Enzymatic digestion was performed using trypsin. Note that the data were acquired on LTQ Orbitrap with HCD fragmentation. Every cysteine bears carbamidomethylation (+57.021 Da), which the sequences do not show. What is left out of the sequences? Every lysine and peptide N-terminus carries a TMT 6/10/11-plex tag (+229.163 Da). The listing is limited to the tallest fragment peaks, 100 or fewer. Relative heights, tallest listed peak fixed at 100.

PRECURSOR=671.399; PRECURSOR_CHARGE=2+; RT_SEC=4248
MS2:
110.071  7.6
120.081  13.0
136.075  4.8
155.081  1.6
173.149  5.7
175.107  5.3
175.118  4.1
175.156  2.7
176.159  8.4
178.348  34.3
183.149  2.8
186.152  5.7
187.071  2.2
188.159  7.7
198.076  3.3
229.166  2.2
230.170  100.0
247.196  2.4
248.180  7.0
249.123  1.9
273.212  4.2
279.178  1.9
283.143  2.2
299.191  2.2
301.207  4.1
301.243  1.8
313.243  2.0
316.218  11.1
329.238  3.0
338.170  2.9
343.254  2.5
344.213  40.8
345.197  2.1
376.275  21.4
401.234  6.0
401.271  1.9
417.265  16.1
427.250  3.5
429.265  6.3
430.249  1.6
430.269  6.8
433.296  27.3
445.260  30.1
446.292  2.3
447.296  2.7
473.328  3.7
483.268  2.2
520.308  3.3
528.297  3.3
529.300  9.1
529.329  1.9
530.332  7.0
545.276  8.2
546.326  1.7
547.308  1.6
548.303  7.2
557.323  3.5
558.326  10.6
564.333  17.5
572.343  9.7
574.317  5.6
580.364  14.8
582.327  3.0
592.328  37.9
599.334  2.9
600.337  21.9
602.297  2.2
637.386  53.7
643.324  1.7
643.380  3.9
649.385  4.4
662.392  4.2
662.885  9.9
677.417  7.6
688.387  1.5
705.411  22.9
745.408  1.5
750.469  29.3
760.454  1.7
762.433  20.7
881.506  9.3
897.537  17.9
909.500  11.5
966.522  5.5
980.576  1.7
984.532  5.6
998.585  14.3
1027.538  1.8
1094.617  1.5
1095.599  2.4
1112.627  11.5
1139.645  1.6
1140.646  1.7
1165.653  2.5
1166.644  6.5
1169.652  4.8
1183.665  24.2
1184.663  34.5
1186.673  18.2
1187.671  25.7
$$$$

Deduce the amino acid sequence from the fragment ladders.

The precursor's neutral mass is 1340.783 Da, given m/z 671.399 and charge 2+.

y series | from C-terminus | start H2O + H+ (19.018):
y1 376.275: +357.257 = K(+229.16)
y2 433.296: +57.021 = G
y3 580.364: +147.068 = F
y4 637.386: +57.022 = G
y5 750.469: +113.083 = L/I
y6 897.537: +147.068 = F
y7 998.585: +101.048 = T
The whole peptide (MH+) lies 343.21 above the last y ion, matching N with the terminal +229.16

From a start of one proton (1.007), the b ions read from the N-terminal end:
b1 344.213: +343.206 = N with the terminal +229.16
b2 445.260: +101.047 = T
b3 592.328: +147.068 = F
b4 705.411: +113.083 = L/I
b5 762.433: +57.022 = G
b6 909.500: +147.067 = F
b7 966.522: +57.022 = G
Delta (MH+ - H2O - last b): 357.26 = K(+229.16)

The matching sequence is NTFLGFGK, which has a calculated mass of 1340.786 Da. The mass differences alone cannot distinguish L from I.

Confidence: confident
Fragment annotation: 230.170 is cleaved tag | 637.386 is y4 | 344.213 is b1 | 592.328 is b3 | 445.260 is b2 | 750.469 is y5 | 433.296 is y2 | 705.411 is b4 | 376.275 is y1 | 762.433 is b5 | 897.537 is y6 | 564.333 is a3 | 417.265 is a2 | 580.364 is y3 | 998.585 is y7 | 120.081 is imm. F | 909.500 is b6 | 316.218 is a1 | 662.885 is p-NH3++ | 881.506 is a6 | 677.417 is a4 | 574.317 is b3-H2O | 966.522 is b7 | 662.392 is p-H2O++ | 427.250 is b2-H2O | 249.123 is int. TF | 980.576 is y7-H2O | 745.408 is b5-NH3 | 688.387 is b4-NH3